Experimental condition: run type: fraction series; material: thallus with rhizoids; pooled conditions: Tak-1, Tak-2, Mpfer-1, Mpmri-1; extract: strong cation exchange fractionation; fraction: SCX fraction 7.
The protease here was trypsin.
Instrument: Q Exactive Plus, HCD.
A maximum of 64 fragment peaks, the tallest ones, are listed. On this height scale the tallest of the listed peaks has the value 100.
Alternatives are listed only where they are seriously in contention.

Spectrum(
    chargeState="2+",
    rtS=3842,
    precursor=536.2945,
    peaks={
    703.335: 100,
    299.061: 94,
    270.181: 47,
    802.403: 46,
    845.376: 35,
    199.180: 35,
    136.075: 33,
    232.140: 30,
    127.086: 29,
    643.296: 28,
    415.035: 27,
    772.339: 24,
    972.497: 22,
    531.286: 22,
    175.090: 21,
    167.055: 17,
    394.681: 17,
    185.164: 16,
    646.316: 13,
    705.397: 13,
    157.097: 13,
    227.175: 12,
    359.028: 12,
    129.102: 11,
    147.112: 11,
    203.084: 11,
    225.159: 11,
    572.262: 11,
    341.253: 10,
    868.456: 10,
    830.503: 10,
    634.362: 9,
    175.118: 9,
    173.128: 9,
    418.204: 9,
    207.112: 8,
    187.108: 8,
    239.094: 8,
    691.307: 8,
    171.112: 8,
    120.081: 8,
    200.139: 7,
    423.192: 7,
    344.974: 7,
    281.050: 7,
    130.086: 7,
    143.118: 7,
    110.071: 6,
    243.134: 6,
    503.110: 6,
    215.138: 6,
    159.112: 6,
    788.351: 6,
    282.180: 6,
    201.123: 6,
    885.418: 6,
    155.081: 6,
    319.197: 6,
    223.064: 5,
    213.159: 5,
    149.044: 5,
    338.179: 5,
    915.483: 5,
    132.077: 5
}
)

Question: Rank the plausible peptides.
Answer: {"VGLVGDLAN(+0.98)GR": "98%"}

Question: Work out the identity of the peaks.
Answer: 129.102 [a2], 157.097 [b2], 175.118 [y1], 232.140 [y2], 270.181 [b3], 418.204 [y4], 531.286 [y5], 646.316 [y6], 703.335 [y7], 802.403 [y8], 915.483 [y9]

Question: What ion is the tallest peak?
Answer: The peak at m/z 703.335 is y7: the last 7 residues (GDLANGR), charge 1+.